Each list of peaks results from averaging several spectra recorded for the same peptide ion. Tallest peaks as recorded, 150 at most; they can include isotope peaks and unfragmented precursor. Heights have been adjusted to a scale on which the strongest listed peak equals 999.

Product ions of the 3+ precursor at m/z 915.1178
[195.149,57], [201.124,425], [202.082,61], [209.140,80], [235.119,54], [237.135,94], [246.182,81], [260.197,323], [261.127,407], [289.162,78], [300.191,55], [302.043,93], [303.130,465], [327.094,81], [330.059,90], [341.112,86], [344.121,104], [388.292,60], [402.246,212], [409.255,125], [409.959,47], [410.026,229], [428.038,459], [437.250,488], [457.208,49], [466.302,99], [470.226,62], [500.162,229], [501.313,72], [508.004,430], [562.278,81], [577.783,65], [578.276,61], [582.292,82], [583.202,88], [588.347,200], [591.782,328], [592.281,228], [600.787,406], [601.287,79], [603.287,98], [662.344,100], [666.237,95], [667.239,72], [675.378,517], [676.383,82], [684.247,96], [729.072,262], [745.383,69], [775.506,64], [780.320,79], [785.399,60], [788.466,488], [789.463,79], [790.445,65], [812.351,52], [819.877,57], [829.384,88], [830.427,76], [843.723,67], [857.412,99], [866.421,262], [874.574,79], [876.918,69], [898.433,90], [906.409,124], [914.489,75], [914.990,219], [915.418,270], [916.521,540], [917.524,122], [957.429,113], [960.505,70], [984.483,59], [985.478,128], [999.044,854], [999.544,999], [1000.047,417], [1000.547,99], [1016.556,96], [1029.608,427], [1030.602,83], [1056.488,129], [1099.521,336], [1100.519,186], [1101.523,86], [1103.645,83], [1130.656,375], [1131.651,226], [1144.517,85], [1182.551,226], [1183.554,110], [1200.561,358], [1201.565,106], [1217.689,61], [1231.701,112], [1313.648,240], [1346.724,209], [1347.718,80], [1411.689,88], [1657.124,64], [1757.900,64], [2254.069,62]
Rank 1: M[+15.9949]GRFLGEIM[+15.9949]TNN[+0.9840]DTTLQLSSVLNR (50%); M[+15.9949]GRFLGEIM[+15.9949]TN[+0.9840]NDTTLQLSSVLNR (40%)
The doubt is over which residue is modified.
Ion assignments (top candidate): y2 at 289.162, internal SVL at 300.191, y3 at 402.246, y4 at 501.313, y5 at 588.347, y6 at 675.378, y6 iso1 at 676.383, y7 at 788.466, y7 iso1 at 789.463, y9 at 1029.608, y9 iso1 at 1030.602, y10 at 1130.656, y10 iso1 at 1131.651, y11 at 1231.701, y12 at 1346.724, y12 iso1 at 1347.718

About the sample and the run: Species of origin: Escherichia coli. Ions fragmented via HCD.